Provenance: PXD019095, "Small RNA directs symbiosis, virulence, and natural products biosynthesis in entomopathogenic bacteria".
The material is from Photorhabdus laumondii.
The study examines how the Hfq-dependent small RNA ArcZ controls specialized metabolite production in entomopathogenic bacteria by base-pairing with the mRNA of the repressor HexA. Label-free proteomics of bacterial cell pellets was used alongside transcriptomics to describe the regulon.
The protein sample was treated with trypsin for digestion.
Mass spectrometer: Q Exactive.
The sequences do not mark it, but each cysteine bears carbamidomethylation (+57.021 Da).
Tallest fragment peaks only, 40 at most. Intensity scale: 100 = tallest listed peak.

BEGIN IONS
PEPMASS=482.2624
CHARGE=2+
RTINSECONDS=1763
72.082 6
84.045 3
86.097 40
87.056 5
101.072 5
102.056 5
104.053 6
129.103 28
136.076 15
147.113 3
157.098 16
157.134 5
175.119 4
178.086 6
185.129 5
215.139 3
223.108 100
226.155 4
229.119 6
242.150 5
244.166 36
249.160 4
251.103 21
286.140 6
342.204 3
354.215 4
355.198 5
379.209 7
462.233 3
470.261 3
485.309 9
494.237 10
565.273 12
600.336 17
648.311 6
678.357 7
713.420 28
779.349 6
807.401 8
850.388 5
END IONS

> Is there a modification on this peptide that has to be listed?
No modification to report.

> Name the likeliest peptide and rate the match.
SYLDIQPK - 99%

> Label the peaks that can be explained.
| m/z | ion |
|---|---|
| 84.045 | immonium Q-NH3 |
| 86.097 | immonium L/I |
| 101.072 | immonium Q |
| 129.103 | y(1)-H2O+ |
| 136.076 | immonium Y |
| 147.113 | y(1)+ |
| 223.108 | a(2)+ |
| 226.155 | y(2)-H2O+ |
| 229.119 | internal LD |
| 242.150 | internal IQ |
| 244.166 | y(2)+ |
| 251.103 | b(2)+ |
| 342.204 | internal LDI |
| 354.215 | y(3)-H2O+ |
| 355.198 | y(3)-NH3+ |
| 470.261 | internal LDIQ |
| 485.309 | y(4)+ |
| 600.336 | y(5)+ |
| 713.420 | y(6)+ |

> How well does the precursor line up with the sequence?
By calculation the m/z is 482.2609, which means an error of +3.1 ppm.